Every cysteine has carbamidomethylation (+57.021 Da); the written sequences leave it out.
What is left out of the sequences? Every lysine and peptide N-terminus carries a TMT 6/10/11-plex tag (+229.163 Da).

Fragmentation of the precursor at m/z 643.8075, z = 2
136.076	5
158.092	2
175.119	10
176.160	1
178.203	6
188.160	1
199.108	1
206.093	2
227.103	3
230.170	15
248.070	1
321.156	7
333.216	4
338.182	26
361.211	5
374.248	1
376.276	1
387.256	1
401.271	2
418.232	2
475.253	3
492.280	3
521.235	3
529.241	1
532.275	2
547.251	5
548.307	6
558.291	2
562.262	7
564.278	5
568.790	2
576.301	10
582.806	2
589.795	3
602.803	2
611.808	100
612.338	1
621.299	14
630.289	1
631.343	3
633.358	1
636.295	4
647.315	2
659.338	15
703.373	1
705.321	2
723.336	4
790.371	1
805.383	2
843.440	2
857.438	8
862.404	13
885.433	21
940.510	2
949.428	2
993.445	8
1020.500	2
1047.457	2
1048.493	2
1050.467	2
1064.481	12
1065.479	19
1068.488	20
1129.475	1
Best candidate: MGGTM[Oxidation]PEYR
Probability: 0.99
PTMs: oxidation on M5 | Formula: C51[13C]4H88N13[15N]O17S2 | Precursor mass error: +0.5 ppm | Matched intensity: 64% | Backbone bonds with an ion: 7 of 8 | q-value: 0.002 | Observed mass: 1285.600 Da | Residues whose order the peaks leave open: P6-E7
Peak labels:
ion	m/z
imm(Y)	136.076
y1-NH3	158.092
y1	175.119
intact tag	230.170
y2-NH3	321.156
a1	333.216
y2	338.182
b1	361.211
b2	418.232
b3	475.253
y4-NH3	547.251
a4	548.307
b4-H2O	558.291
y4	564.278
b4	576.301
precursor-CH4SO^2	611.808
y5-CH4SO	647.315
b5-CH4SO	659.338
b5-H2O	705.321
b5	723.336
y7-CH4SO	805.383
y8-CH4SO	862.404
b7-CH4SO	885.433
b7	949.428
b8-CH4SO	1048.493

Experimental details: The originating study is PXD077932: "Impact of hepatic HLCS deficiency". Taxon: Mus musculus. Conditions of this sample: run type: fraction series; material: liver; genotype: Hlcs floxed; time: 24 h fasted; tmt mix: eGFP-injected control and iCre-injected Hlcs liver knockout; fraction: 21. Digestion protease: trypsin. Setup: Orbitrap Fusion Lumos, HCD.